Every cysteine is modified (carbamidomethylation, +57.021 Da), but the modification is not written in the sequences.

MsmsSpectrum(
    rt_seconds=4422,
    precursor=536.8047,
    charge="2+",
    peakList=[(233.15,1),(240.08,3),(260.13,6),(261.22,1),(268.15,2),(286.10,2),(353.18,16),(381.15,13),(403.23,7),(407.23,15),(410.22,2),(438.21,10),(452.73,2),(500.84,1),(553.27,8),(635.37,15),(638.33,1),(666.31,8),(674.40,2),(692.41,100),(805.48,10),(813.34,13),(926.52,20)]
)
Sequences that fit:
  (pyro)-QGVLGDLFLK: secure, 99%
Formula: C51H81N11O14; Calculated monoisotopic mass: 1071.5964 Da; Error: -1.5 ppm; Bond coverage: 8 of 9; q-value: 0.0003; Observed mass: 1071.595 Da; Stretches of unproven order: Q1-G2
Fragment assignments:
692.41	y6
926.52	b9
353.18	a4
635.37	y5
407.23	y3
381.15	b4
813.34	b8
805.48	y7
438.21	b5
666.31	b7
553.27	b6
403.23	y7++
260.13	y2
240.08	a3
268.15	b3
674.40	y6-H2O
452.73	y8++

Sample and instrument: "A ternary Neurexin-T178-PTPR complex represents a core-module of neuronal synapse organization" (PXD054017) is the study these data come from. Species in the dataset: Mus musculus and Rattus norvegicus. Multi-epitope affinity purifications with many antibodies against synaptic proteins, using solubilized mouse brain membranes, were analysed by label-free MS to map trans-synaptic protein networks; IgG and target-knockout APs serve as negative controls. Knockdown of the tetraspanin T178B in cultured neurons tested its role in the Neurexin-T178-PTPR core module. Sample conditions: material: brain membrane fraction; genotype: NRX3 knockout; treatment: affinity purification with anti-NRX3; method: Orbitrap Elite, CID top10. The peptides come from proteins digested with trypsin. For these spectra the fragmentation method was CID. Fragment m/z values are accurate only to about 0.5.